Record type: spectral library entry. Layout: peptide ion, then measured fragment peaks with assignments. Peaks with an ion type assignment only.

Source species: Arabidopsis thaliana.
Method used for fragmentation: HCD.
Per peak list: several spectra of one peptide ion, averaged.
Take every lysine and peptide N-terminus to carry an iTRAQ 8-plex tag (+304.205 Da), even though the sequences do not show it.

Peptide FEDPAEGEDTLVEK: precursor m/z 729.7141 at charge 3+
102.054 (17) = E immonium,
159.076 (10) = internal EG-CO,
187.071 (13) = internal EG,
217.084 (11) = internal DT,
298.139 (9) = internal PAE,
305.208 (10) = intact tag,
451.313 (28) = y1,
452.280 (25) = b1,
580.358 (18) = y2,
581.317 (18) = b2,
679.424 (16) = y3,
696.347 (100) = b3,
864.434 (18) = b5,
993.470 (8) = b6
Match probability: 99%

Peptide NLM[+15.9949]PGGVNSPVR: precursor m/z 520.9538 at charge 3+
158.093 (15) = y1-NH3,
175.118 (50) = y1,
212.103 (12) = internal PGG,
354.210 (22) = y3-NH3,
419.250 (100) = b1,
440.270 (12) = y4-H2O,
504.340 (14) = a2,
532.337 (45) = b2,
572.310 (13) = y5,
679.377 (12) = b3,
728.389 (11) = y7,
785.427 (13) = y8,
882.477 (50) = y9
Match probability: 99%

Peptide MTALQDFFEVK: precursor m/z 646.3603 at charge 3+
101.071 (21) = Q immonium,
102.054 (14) = E immonium,
242.151 (13) = internal LQ,
244.093 (25) = internal QD,
249.124 (16) = internal FE-CO,
277.118 (18) = internal FE,
305.210 (20) = intact tag,
408.253 (11) = a1,
436.250 (60) = b1,
451.314 (84) = y1,
519.287 (36) = b2-H2O,
537.297 (37) = b2,
550.384 (29) = y2,
580.338 (17) = a3,
590.324 (22) = b3-H2O,
608.334 (100) = b3,
721.419 (37) = b4,
964.501 (46) = b6
Match probability: 99%